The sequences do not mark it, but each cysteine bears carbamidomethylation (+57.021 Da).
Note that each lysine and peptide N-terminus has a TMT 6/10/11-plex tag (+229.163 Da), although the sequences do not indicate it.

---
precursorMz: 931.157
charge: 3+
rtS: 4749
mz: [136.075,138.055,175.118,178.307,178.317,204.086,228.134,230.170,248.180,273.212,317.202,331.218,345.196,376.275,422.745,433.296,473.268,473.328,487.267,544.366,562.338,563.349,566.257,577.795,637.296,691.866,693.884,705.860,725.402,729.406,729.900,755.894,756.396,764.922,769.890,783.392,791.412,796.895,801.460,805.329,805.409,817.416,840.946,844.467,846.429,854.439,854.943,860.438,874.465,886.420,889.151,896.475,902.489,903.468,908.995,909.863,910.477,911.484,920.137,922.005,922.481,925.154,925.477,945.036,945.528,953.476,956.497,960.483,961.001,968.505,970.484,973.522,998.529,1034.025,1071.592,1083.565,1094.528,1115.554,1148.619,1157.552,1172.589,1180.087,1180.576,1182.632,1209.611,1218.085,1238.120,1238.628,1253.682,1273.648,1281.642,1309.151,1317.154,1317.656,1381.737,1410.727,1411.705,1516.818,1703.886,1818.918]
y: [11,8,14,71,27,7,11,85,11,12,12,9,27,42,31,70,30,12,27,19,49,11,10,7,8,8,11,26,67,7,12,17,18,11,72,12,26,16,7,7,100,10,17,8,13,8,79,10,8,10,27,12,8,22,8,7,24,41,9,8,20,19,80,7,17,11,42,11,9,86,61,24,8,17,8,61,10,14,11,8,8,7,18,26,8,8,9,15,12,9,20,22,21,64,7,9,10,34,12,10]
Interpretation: SGSGGLREPPNEQAVLNMYEGK
Posterior probability: 99%
PTMs: only the fixed ones
Elemental formula: C114[13C]8H197N31[15N]2O39S
Calculated mass: 2790.4376 Da
Intensity explained: 60%
Bonds covered: 15 of 21
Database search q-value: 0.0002
Precursor neutral mass: 2790.449 Da
Residues whose order the peaks leave open: S3-R7, P9-N11
Assigned peaks:
805.409: b14 2+
968.505: b17 2+
230.170: whole tag
925.477: precursor-NH3 3+
854.943: b15 2+
769.890: b13 2+
433.296: y2
725.402: y4
1083.565: y7
970.484: y6
562.338: y3
376.275: y1
956.497: b8-NH3
911.484: b16 2+
422.745: b7 2+
487.267: b8 2+
705.860: b12 2+
1182.632: y8
973.522: b8
925.154: precursor-H2O 3+
756.396: y11 2+ 13C
755.894: y11 2+
1034.025: b18 2+
945.528: a8
796.895: b14-NH3 2+
1238.628: y21 2+ 13C
1115.554: b19 2+
846.429: b15-NH3 2+
1253.682: y9
317.202: b1
136.075: Imm-Y
228.134: LN internal
566.257: PPNEQ internal
1818.918: y14
1410.727: b12
1238.120: y21 2+
637.296: PPNEQA internal
1209.611: y20 2+
1381.737: y10
1180.087: b20 2+

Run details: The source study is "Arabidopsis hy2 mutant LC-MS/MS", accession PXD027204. Sampled organism(s): Arabidopsis thaliana. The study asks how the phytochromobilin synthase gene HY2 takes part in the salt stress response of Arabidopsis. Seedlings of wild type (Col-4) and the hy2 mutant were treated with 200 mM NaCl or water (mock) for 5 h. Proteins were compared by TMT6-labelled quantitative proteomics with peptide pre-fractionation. The sample: strain: Col-4; material: seedlings; genotype: wild type; medium: half-strength Murashige and Skoog, 1% sucrose, agar; fraction: 5. The peptides result from digestion with trypsin. Precursors were fragmented using HCD; instrument: Orbitrap Fusion Lumos.